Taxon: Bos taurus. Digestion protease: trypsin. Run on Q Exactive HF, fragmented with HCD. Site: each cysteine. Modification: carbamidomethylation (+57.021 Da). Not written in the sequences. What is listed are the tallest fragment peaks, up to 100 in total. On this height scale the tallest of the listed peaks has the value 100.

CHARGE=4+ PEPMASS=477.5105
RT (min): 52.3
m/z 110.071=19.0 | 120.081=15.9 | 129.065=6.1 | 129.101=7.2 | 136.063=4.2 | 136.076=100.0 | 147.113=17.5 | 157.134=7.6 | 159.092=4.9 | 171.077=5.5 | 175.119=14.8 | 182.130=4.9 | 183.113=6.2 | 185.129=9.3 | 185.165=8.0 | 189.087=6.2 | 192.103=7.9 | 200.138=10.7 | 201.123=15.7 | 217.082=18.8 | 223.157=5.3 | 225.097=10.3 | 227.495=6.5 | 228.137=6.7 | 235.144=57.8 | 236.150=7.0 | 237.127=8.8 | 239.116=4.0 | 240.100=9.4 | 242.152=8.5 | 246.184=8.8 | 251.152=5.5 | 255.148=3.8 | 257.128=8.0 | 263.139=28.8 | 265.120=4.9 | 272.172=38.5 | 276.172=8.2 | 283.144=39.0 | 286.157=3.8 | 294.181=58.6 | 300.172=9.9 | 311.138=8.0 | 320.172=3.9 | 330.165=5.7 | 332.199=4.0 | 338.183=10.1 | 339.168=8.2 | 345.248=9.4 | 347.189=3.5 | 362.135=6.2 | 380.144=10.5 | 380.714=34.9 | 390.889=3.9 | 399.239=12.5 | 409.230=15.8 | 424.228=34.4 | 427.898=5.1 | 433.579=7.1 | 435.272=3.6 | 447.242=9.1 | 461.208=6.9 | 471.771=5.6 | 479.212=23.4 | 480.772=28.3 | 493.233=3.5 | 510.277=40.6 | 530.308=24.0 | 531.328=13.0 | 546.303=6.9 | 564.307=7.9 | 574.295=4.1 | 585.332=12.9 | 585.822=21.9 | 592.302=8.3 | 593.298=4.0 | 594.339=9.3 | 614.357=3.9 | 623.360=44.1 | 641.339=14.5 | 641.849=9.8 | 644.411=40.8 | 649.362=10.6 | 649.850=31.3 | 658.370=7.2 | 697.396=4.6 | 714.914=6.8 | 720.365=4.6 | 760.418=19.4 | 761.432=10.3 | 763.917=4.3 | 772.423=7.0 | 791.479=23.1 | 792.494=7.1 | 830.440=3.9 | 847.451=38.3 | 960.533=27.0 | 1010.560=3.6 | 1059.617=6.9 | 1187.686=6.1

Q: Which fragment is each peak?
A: y1 (175.119), y2 (272.172), y3 (409.230), y4 (510.277), y5 (623.360), y6 (760.418), y6 2+ (380.714), y7 (847.451), y7 2+ (424.228), y8 (960.533), y8 2+ (480.772), y9 (1059.617), y9 2+ (530.308), y10 (1187.686), y10 2+ (594.339), y11 2+ (658.370), y12 2+ (714.914), y13 2+ (772.423), b2 (263.139), b4 (479.212), b5 (592.302), b6 (720.365), y2-NH3 (255.148), y7-NH3 (830.440), y8-H2O 2+ (471.771), y10-H2O 2+ (585.332), y10-NH3 2+ (585.822), y11-H2O 2+ (649.362), y11-NH3 2+ (649.850), y13-NH3 2+ (763.917), b4-H2O (461.208), b5-H2O (574.295), a2 (235.144), a5 (564.307), LS-H2O internal (183.113), TD-CO internal (189.087), LS internal (201.123), TD internal (217.082), HL-CO internal (223.157), SH internal (225.097), TH internal (239.116), HL internal (251.152), YT internal (265.120), LSH-H2O internal (320.172), TDI internal (330.165), LSH internal (338.183), YTD-H2O internal (362.135), YTD internal (380.144), YTDI internal (493.233), imm. H (110.071), imm. Y (136.076)

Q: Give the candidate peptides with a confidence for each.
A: VYTDIQQVLSHLTHPR, almost certain

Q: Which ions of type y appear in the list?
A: y1, y2, y3, y4, y5, y6, y7, y8, y9, y10, y11, y12 and y13.